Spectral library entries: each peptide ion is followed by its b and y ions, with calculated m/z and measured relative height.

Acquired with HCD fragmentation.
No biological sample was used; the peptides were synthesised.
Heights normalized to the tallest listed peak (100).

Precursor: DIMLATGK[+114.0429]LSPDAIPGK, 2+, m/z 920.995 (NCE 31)
147.113/7 "y1", 204.134/8 "y2", 229.118/18 "b2", 301.187/100 "y3", 360.159/27 "b3", 414.271/5 "y4", 473.243/9 "b4", 485.308/3 "y5", 544.280/8 "b5", 645.328/3 "b6",
649.359/2 "y12(2+)", 684.878/2 "y13(2+)", 697.388/12 "y7", 741.420/2 "y14(2+)", 784.420/10 "y8", 806.940/2 "y15(2+)", 897.504/10 "y9", 944.487/3 "b8", 1057.571/3 "b9", 1139.642/3 "y10",
1144.603/3 "b10", 1196.663/10 "y11", 1297.711/14 "y12", 1368.748/9 "y13", 1427.720/2 "b13", 1540.804/6 "b14"

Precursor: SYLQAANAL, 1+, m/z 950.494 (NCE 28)
203.139/2 "y2", 251.103/60 "b2", 317.182/8 "y3", 364.187/50 "b3", 388.219/3 "y4", 459.256/16 "y5", 492.245/39 "b4", 563.282/80 "b5", 587.315/19 "y6", 634.320/53 "b6",
700.399/9 "y7", 748.362/23 "b7", 819.400/100 "b8"

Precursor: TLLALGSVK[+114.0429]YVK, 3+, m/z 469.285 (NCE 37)
147.113/36 "y1", 215.139/75 "b2", 246.181/15 "y2", 328.223/20 "b3", 399.260/11 "b4", 409.245/39 "y3", 419.245/3 "y6(2+)", 504.298/8 "y8(2+)", 651.382/62 "y4", 750.451/18 "y5",
837.483/33 "y6", 894.504/100 "y7", 1007.588/30 "y8", 1078.625/16 "y9"

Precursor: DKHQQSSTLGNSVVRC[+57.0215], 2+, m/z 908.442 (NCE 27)
244.129/2 "b2", 335.150/6 "y2", 381.188/11 "b3", 434.218/5 "y3", 509.247/14 "b4", 533.286/3 "y4", 637.305/10 "b5", 718.352/2 "y13(2+)", 724.337/5 "b6", 734.361/2 "y6",
786.881/100 "y14(2+)", 791.383/20 "y7", 811.369/3 "b7", 819.421/18 "b15(2+)", 850.928/43 "y15(2+)", 904.467/8 "y8", 912.417/3 "b8", 1005.515/5 "y9", 1025.501/6 "b9", 1082.522/3 "b10",
1092.547/11 "y10", 1179.579/22 "y11", 1307.637/23 "y12", 1435.696/24 "y13", 1481.734/2 "b14", 1572.755/3 "y14"